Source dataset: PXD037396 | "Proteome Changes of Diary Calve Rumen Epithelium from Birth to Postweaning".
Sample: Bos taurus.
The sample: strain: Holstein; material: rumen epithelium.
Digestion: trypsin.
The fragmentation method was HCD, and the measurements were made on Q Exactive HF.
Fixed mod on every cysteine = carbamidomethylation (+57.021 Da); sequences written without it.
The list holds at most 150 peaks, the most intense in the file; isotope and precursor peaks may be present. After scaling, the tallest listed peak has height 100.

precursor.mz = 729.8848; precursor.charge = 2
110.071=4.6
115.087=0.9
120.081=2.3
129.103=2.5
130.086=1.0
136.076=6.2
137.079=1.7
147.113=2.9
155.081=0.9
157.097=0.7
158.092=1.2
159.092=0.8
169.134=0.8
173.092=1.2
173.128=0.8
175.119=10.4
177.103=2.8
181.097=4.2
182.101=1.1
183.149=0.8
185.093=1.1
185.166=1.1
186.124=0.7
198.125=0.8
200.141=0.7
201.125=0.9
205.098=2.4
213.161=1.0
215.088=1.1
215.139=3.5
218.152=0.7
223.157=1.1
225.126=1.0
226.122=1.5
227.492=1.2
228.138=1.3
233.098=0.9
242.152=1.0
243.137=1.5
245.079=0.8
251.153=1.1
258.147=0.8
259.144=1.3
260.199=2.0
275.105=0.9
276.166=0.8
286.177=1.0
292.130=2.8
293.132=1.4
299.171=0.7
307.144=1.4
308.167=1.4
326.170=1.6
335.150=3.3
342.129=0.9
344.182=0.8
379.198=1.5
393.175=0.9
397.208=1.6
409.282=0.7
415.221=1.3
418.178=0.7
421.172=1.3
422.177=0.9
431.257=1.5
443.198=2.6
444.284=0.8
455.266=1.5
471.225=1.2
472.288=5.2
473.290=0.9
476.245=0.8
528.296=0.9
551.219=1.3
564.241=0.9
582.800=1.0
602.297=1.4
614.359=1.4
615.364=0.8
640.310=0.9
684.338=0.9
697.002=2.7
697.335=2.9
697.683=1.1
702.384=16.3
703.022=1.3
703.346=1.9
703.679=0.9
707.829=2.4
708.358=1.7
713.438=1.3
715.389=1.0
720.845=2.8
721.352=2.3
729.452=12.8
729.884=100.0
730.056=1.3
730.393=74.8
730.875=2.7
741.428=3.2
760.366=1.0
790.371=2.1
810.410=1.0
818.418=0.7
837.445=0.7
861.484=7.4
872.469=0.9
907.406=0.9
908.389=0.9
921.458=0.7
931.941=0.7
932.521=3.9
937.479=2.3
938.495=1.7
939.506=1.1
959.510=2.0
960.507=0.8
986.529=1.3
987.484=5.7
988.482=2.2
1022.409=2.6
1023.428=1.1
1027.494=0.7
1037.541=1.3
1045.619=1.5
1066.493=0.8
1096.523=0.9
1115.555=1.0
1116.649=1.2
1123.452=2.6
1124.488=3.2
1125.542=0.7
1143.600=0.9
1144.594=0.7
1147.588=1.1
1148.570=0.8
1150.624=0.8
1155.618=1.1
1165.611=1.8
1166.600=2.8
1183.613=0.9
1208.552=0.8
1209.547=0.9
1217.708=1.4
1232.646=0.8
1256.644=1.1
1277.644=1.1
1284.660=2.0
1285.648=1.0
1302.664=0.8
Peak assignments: no assignments
Candidate: not identified
Precursor neutral mass: 1457.755 Da